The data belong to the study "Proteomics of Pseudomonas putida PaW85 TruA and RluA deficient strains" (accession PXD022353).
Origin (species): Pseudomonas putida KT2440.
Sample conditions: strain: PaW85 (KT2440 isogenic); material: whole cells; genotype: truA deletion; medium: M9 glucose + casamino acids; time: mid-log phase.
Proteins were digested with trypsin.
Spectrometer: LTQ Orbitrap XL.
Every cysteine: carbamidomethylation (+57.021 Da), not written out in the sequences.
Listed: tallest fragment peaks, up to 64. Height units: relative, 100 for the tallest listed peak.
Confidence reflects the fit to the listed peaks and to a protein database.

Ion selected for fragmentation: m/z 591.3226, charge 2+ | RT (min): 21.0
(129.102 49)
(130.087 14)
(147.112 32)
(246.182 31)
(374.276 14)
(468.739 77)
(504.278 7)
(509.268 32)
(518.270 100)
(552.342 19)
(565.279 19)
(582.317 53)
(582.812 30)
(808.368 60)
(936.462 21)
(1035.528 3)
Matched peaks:
y1-18 129.102
y1-17 130.087
y1 147.112
y2 246.182
y3 374.276
b9^2 468.739
b10-18^2 509.268
b10^2 518.270
b5 565.279
p-18^2 582.317
p-17^2 582.812
b8 808.368
b9 936.462
b10 1035.528
Suggested sequence: ARAHEAGDKVK
Assignment confidence: high
Modified residues: none; Theoretical neutral mass: 1180.6313 Da; Precursor error: -0.5 ppm; Intensity explained: 95%; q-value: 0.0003